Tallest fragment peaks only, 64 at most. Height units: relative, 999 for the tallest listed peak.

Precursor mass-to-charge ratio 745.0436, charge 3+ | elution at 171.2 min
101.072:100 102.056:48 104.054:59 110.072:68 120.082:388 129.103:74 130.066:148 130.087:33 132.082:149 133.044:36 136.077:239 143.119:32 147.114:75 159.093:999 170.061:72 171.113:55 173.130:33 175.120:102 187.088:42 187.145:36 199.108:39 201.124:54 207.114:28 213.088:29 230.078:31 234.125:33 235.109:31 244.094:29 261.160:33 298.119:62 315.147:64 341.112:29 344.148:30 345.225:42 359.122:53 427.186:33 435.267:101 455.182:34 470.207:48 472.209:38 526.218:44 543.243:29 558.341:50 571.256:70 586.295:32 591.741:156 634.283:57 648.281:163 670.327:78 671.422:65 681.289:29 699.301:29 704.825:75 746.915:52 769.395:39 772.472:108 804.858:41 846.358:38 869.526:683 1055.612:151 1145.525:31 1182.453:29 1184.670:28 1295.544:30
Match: QDDLASSFWQWPTLNVGIR
How sure: 0.99
Modifications: none | Elemental formula: C102H149N27O30 | Theoretical neutral mass: 2232.0964 Da | Backbone bonds with an ion: 11 of 18 | From protein: Dolichyl-phosphate-mannose--protein mannosyltransferase 2 (PMT2, Q5ADM9) | Measured neutral mass: 2232.109 Da | Order taken from the database: Q1-D2, S6-Q10, N15-V16, G17-I18
Labelled peaks:
159.093,Imm-W
869.526,y8
120.082,Imm-F
1055.612,y9
772.472,y7
175.120,y1
435.267,y8^2
101.072,a1
671.422,y6
315.147,int WQ
171.113,int GI
359.122,b3
558.341,y5
526.218,b5-NH3
345.225,y3
199.108,int PT
472.209,b4
846.358,b8-H2O
455.182,b4-NH3
143.119,int GI-CO
235.109,int SF
344.148,int DDL
244.094,b2
699.301,b7-H2O
543.243,b5
341.112,b3-H2O
207.114,int SF-CO

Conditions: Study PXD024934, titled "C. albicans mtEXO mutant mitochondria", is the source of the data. The analysed material came from Candida albicans. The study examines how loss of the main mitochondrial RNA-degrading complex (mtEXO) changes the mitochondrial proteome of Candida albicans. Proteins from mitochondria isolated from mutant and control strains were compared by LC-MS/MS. Cleaved with trypsin. MS instrument: LTQ Orbitrap Elite | fragmentation: HCD.